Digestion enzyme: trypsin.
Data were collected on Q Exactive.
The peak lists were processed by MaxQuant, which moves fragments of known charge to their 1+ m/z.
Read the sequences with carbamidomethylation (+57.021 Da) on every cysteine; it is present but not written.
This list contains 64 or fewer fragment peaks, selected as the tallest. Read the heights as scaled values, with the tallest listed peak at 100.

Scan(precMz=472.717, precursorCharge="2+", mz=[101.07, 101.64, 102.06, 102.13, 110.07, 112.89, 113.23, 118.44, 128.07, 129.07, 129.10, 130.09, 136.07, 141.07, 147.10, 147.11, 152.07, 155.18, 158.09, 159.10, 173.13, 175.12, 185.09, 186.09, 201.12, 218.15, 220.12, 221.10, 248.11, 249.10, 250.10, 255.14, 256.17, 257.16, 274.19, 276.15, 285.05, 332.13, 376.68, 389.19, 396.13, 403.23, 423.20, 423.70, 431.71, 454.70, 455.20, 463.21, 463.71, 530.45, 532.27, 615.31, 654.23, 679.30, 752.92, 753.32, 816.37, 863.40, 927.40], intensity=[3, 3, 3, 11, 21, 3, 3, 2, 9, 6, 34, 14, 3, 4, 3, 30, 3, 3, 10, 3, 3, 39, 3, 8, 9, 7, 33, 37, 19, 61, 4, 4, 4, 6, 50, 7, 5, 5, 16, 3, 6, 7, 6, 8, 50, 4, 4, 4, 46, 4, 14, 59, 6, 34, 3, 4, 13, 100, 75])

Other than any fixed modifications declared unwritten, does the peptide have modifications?
Modified: yes (oxidation on M3).

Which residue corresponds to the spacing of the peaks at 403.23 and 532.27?
For a gap of 129.04, the match is glutamate (E), with residue mass 129.04.

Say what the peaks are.
101.07  a1
102.06  imm(E)
110.07  imm(H)
158.09  y1-NH3
175.12  y1
248.11  b2-H2O
249.10  b2-NH3
257.16  y2-NH3
274.19  y2
396.13  b3-NH3
403.23  y3
463.71  parent-H2O(2+)
532.27  y4
615.31  y5-CH4SO
679.30  y5
816.37  y6

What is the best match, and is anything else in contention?
QHM(+15.99)EEVR (0.99)

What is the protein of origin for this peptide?
Apolipoprotein A-Ib (apoa1b, A0A0R4IKF0), residues 148 to 154.

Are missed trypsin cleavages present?
Zero missed sites.

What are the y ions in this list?
y1, y2, y3, y4, y5 and y6.